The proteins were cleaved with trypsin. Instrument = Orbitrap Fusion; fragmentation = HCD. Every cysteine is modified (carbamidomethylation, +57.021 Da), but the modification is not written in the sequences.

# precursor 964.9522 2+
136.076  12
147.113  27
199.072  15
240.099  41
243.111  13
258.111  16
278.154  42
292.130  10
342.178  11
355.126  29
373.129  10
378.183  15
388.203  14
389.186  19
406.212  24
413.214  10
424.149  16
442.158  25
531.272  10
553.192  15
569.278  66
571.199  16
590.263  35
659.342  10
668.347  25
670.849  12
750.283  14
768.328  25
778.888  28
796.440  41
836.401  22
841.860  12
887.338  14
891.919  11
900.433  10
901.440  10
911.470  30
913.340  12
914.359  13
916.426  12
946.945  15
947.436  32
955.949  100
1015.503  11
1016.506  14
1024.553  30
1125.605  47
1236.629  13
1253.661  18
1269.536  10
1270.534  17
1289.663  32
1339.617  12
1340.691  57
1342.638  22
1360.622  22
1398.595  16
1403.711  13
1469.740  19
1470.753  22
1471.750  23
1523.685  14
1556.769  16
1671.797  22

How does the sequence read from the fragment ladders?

The uncharged mass of the precursor at m/z 964.9522 (2+) is 1927.890 Da.

y ladder, read from the C-terminal end, beginning with water plus a proton (19.018):
y1 147.113: +128.095 = K
y2 278.154: +131.041 = M
y3 406.212: +128.058 = Q
y4 569.278: +163.066 = Y
y5 668.347: +99.069 = V
y6 796.440: +128.093 = K
y7 911.470: +115.030 = D
y8 1024.553: +113.083 = L/I
y9 1125.605: +101.052 = T
y10 1253.661: +128.056 = Q
y11 1340.691: +87.030 = S
y12 1469.740: +129.049 = E
y13 1556.769: +87.029 = S
y14 1671.797: +115.028 = D
The last y ion falls 257.10 short of MH+, which corresponds to a gap that may be A + W, or C(+57.02) + P, or E + Q (this step gives no order)

b ions: N-terminus first, starting mass one proton (1.007):
b2 258.111: +257.104 = a gap that may be A + W, or E + Q (this step gives no order)
b 1360.622: +1102.511 = a gap, left open
b 1523.685: +163.063 = Y
Subtract the last b ion from the whole peptide (MH+, less water): 387.20 = a gap, left open

Putting the steps together: <257.104>DSESQTLDKVYQMK. This is not a full sequence. Each L may be isoleucine.

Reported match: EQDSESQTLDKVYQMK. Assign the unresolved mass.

EQ weighs 257.101, for the gap of 257.104.
Whole peptide: calculated 1927.883 Da, measured 1927.890.

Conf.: very high, 99%
Annotation:
  136.076 imm Y
  147.113 y1
  240.099 b2-H2O
  258.111 b2
  278.154 y2
  292.130 internal YQ
  355.126 b3-H2O
  388.203 y3-H2O
  389.186 y3-NH3
  406.212 y3
  442.158 b4-H2O
  569.278 y4
  571.199 b5-H2O
  668.347 y5
  670.849 y11++
  778.888 y13++
  796.440 y6
  836.401 y14++
  887.338 b8-H2O
  891.919 y15-NH3++
  900.433 y15++
  911.470 y7
  955.949 parent-H2O++
  1024.553 y8
  1125.605 y9
  1236.629 y10-NH3
  1253.661 y10
  1340.691 y11
  1360.622 b12
  1469.740 y12
  1470.753 y12 isotope
  1471.750 y12 2nd isotope
  1523.685 b13
  1556.769 y13
  1671.797 y14
Further peaks fit a co-eluting peptide: FVFHQEQVYCPDCAK, charge 2, m/z 964.43; its peaks: y3 378.183, b4 531.272, y5 590.263, b8 1015.503, y10 1269.536